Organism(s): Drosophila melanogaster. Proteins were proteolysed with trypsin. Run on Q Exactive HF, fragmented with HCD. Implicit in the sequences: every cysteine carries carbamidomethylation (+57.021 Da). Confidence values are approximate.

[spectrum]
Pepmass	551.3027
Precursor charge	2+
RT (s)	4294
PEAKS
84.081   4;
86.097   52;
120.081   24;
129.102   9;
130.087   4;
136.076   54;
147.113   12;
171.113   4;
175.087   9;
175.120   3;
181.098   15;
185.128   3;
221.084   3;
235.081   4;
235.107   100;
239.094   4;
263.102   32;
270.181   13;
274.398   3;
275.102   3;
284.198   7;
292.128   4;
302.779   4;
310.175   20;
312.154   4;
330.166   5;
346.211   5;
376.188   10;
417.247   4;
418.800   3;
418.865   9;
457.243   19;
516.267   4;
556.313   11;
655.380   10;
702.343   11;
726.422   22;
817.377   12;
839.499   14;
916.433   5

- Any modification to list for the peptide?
  Negative.

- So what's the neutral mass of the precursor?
  The neutral mass is 1100.591 Da, from (m/z − 1.00728) × 2.

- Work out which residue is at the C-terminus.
  It is lysine (K).

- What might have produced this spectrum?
  DFLAVVFYK - 0.99

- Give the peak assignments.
  Imm-K-NH3 = 84.081; Imm-L/I = 86.097; Imm-F = 120.081; y1-H2O = 129.102; y1-NH3 = 130.087; Imm-Y = 136.076; y1 = 147.113; int AV = 171.113; int LA = 185.128; a2 = 235.107; b2 = 263.102; int AVV = 270.181; int LAV = 284.198; y2 = 310.175; int VVF = 346.211; b3 = 376.188; int AVVF = 417.247; y3 = 457.243; y4 = 556.313; y5 = 655.380; y6 = 726.422; y7 = 839.499